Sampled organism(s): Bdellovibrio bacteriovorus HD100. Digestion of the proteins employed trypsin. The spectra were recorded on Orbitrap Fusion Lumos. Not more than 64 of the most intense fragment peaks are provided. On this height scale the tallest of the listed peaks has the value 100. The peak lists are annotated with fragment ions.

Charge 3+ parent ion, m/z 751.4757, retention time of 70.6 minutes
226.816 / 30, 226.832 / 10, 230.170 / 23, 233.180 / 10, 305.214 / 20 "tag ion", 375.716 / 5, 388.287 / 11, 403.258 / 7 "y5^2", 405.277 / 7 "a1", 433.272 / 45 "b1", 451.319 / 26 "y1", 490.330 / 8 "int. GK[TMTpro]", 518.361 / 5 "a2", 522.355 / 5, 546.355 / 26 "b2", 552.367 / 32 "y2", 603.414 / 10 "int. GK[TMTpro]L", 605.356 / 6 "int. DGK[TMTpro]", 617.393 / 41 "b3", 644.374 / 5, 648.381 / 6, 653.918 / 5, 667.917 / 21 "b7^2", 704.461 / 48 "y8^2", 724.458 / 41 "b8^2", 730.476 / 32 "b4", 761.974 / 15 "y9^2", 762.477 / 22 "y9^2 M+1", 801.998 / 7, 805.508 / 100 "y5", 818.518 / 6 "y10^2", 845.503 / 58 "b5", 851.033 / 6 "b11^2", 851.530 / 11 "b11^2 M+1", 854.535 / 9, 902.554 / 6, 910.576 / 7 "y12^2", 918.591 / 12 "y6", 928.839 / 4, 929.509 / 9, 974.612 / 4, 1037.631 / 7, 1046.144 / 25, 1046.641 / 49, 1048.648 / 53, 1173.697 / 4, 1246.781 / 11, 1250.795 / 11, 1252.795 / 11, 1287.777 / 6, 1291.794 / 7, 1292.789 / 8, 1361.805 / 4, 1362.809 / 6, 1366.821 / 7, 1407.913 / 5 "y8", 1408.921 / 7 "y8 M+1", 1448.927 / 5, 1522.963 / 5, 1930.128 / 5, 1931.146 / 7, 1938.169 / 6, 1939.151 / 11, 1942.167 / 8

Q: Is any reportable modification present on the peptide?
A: Yes, it carries a TMTpro tag on the N-terminus, a TMTpro tag on K7 and a TMTpro tag on K13.

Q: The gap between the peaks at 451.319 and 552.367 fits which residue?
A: Measured gap 101.048 versus residue mass 101.048: a match to threonine (T).

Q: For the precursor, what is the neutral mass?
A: With 1.00728 as the proton mass, (m/z − 1.00728) × 3 = 2251.405 Da.

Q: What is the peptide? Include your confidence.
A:
1) [TMTpro]-QLALDGK[TMTpro]LPGVTK[TMTpro]	0.99

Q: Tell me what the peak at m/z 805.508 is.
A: m/z 805.508 corresponds to y5, i.e. the last 5 residues (PGVTK), charge 1+.

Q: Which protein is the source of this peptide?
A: Small ribosomal subunit protein uS14 (rpsN, A0A1Z3N631), residues 86 to 98.

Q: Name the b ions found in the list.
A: b1, b2, b3, b4, b5, b7, b8 and b11.